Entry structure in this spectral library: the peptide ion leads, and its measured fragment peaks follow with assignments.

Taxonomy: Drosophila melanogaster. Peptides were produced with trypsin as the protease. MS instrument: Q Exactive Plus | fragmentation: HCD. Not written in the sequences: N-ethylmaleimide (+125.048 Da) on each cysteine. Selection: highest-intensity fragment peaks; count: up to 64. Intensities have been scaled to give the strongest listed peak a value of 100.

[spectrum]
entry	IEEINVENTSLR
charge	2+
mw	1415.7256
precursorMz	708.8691
mz,rel_int,Ion
101.071,5.4,
102.055,11.5,imm(E)
103.608,4.9,
110.072,16.8,
120.081,19.0,
127.087,5.0,
129.102,44.8,
130.087,8.2,
136.076,20.5,
147.113,18.1,
173.129,5.3,
175.119,21.3,y1
197.129,12.6,
207.080,5.3,
215.139,65.1,a2
225.124,6.8,b2-H2O
235.075,13.8,
243.134,83.1,b2
259.093,13.1,int EE
283.144,15.7,
288.204,6.1,y2
294.181,12.3,
326.171,7.2,
339.166,7.1,
372.177,67.4,b3
375.235,7.2,y3
409.209,9.8,
415.198,7.0,
457.739,5.1,y8-H2O++
476.283,7.1,y4
485.262,4.8,b4
585.291,5.3,
590.326,23.4,y5
599.305,5.4,b5
616.288,7.8,
680.283,10.9,
685.377,5.0,
686.335,5.1,
686.664,5.3,
698.374,5.1,b6
701.706,8.2,
702.032,8.3,
702.367,5.3,
719.368,72.3,y6
802.414,4.9,
818.438,36.5,y7
870.399,5.7,
887.474,5.2,
914.470,10.2,y8-H2O
915.463,10.7,y8-NH3
932.480,100.0,y8
941.440,5.5,
943.446,6.3,
988.005,10.3,
1001.500,6.6,
1045.564,36.8,y9
1102.552,6.2,
1103.553,7.0,
1104.567,8.1,
1157.581,5.0,y10-NH3
1172.532,5.4,
1174.607,47.5,y10
1215.641,5.5,
1303.649,8.5,y11
Probability: 99%

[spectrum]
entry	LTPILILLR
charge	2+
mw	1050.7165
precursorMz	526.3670
mz,rel_int,Ion
74.061,2.3,imm(T)
82.282,1.0,
86.097,31.7,imm(L/I)
93.065,3.7,
97.169,1.3,
125.108,3.6,
142.123,13.5,
152.107,6.5,
169.134,5.5,
171.113,1.1,
175.119,8.2,y1
181.097,1.0,
183.149,73.7,int PI-CO
187.144,36.6,a2
199.181,1.5,int IL-CO
209.092,2.7,
211.144,49.5,int PI
215.139,26.8,b2
227.175,2.4,int IL
271.176,1.2,y2-NH3
288.203,4.5,y2
294.182,1.9,b3-H2O
312.192,1.3,b3
324.228,15.6,int PIL
384.260,1.0,y3-NH3
401.287,12.2,y3
409.317,1.7,
419.300,100.0,y7++
425.275,1.4,b4
437.312,4.5,int PILI
469.823,3.8,y8++
514.371,29.3,y4
517.360,3.7,precursor-H2O++
550.397,2.5,int PILIL
627.455,95.1,y5
740.539,21.4,y6
820.562,1.0,y7-NH3
837.592,70.3,y7
938.642,1.4,y8
948.625,1.8,
Probability: 99%

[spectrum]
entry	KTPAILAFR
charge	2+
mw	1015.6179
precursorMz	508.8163
mz,rel_int,Ion
72.082,6.7,
74.061,3.0,imm(T)
84.045,5.9,
84.081,33.0,imm(K-NH3)
86.097,25.6,imm(L/I)
87.495,1.9,
87.498,5.1,
97.168,5.0,
97.172,3.3,
101.108,3.0,a1
110.072,2.0,
120.081,17.9,imm(F)
129.097,2.9,
129.102,100.0,
129.108,2.6,
141.102,6.4,int PA-CO
147.113,2.1,
151.087,5.0,
168.113,3.6,
169.097,14.0,int PA
175.119,8.4,y1
176.038,6.5,
185.129,4.4,int AI
185.166,3.1,
212.139,8.8,b2-H2O
213.123,2.6,b2-NH3
213.160,2.7,
227.103,2.4,
230.150,16.6,b2
253.064,4.9,
276.167,3.4,
281.059,6.3,
282.181,5.3,int PAI
303.214,2.0,
329.680,4.0,
367.270,2.1,
373.208,5.3,
375.236,3.3,
393.225,6.2,y3
394.143,4.8,
394.219,2.0,
394.245,48.8,y7++
395.267,1.8,int PAIL
434.742,8.3,
444.768,3.9,y8++
446.273,13.7,
458.254,5.1,
486.801,3.8,
499.811,8.8,precursor-H2O++
506.308,12.6,y4
559.355,10.0,
571.819,3.2,
572.313,2.1,
619.393,14.1,y5
658.352,6.2,
672.440,4.5,
690.431,13.6,y6
744.413,2.3,
771.425,2.1,
787.483,96.3,y7
823.509,2.1,
870.520,2.6,y8-H2O
888.530,12.2,y8
952.494,2.9,
Probability: 99%

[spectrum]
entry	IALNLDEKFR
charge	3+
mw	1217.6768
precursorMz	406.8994
mz,rel_int,Ion
86.097,100.0,imm(L/I)
87.056,3.6,imm(N)
97.168,1.7,
97.171,3.0,
102.055,1.0,imm(E)
110.072,2.8,
120.081,7.6,imm(F)
129.102,4.5,
130.086,1.5,
136.076,2.9,
147.113,1.9,
157.134,32.0,a2
173.129,2.7,
175.119,6.4,y1
183.113,3.9,
185.121,1.8,
185.129,20.1,b2
200.139,6.2,int LN-CO
201.123,1.7,
211.108,2.0,
228.134,11.6,int LN
233.164,1.1,
281.161,5.5,y4-H2O++
290.166,2.6,y4++
299.171,4.6,int ALN
304.162,2.1,
322.187,5.2,y2
341.218,1.0,int LNL
347.680,1.9,y5++
404.221,6.2,y6++
409.214,1.5,
438.731,1.5,
450.283,2.7,y3
452.730,2.1,y7-NH3++
453.232,2.4,y7-NH3++ isotope
461.243,17.6,y7++
509.271,2.8,y8-NH3++
517.786,20.4,y8++
544.789,1.5,y9-NH3++
553.304,22.3,y9++
579.326,7.9,y4
676.341,1.1,y5-H2O
694.352,15.4,y5
744.482,1.3,
807.436,12.2,y6
817.422,1.1,
904.453,3.7,y7-NH3
921.479,14.3,y7
923.474,1.2,
931.474,1.1,
932.443,2.6,
1045.532,1.2,
Probability: 99%

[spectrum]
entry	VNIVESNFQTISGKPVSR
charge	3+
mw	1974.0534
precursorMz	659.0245
mz,rel_int,Ion
136.076,10.8,
143.118,18.6,
169.097,4.3,
171.113,13.4,
175.119,8.7,y1
185.165,5.9,
187.144,8.6,
197.092,8.1,b2-NH3
200.140,6.9,
201.069,37.5,
209.140,5.3,
214.119,46.0,b2
235.144,11.5,
237.135,6.1,
240.135,7.1,
262.151,3.2,y2
263.139,3.7,
272.172,3.7,
276.167,25.7,
282.181,6.2,
314.153,28.8,
327.203,14.8,b3
342.148,18.3,
353.219,7.4,
371.176,3.4,
381.250,6.9,
399.170,56.2,
413.184,3.9,
455.234,7.5,
458.273,17.6,y4
484.259,3.4,
512.254,14.0,
519.252,15.0,
526.270,5.3,
569.321,4.9,
573.265,3.6,
610.344,3.7,y11++
625.337,3.3,
634.279,7.2,
636.347,3.4,
643.388,8.6,y6
643.819,3.5,
667.367,3.2,y12++
691.301,100.0,
710.881,16.8,y13++
730.422,17.5,y7
766.397,5.3,y14-H2O++
775.402,33.9,y14++
788.405,4.4,
804.385,61.1,
815.935,4.4,y15-H2O++
821.428,7.5,
824.936,34.7,y15++
843.504,7.4,y8
880.464,5.3,
881.479,16.4,y16++
917.468,29.0,
938.499,3.6,y17++
944.556,8.6,y9
1052.515,13.8,
1072.614,7.1,y10
1078.497,6.9,
1145.525,27.1,
1219.679,3.8,y11
Probability: 99%

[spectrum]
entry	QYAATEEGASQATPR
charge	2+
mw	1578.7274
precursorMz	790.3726
mz,rel_int,Ion
117.591,11.9,
121.660,13.5,
135.750,10.6,
145.206,11.7,
150.823,12.2,
162.340,11.3,
188.204,10.9,
198.836,12.9,
206.697,10.5,
210.378,10.4,
224.750,31.9,
247.107,19.7,
261.159,14.6,
264.135,47.5,a2
272.172,48.8,y2
292.130,36.1,b2
346.140,27.9,b3-NH3
353.041,10.2,
363.167,34.9,b3
417.177,20.2,b4-NH3
444.257,13.3,y4
518.230,18.2,b5-NH3
615.120,15.2,
621.491,14.5,
649.611,13.8,
659.346,25.8,y6
744.800,13.3,
772.359,24.9,
781.368,100.0,precursor-H2O++
787.407,57.2,y8
916.450,36.6,y9
967.393,16.6,
1045.492,36.3,y10
1146.541,78.4,y11
1217.580,39.9,y12
1288.614,53.2,y13
Probability: 99%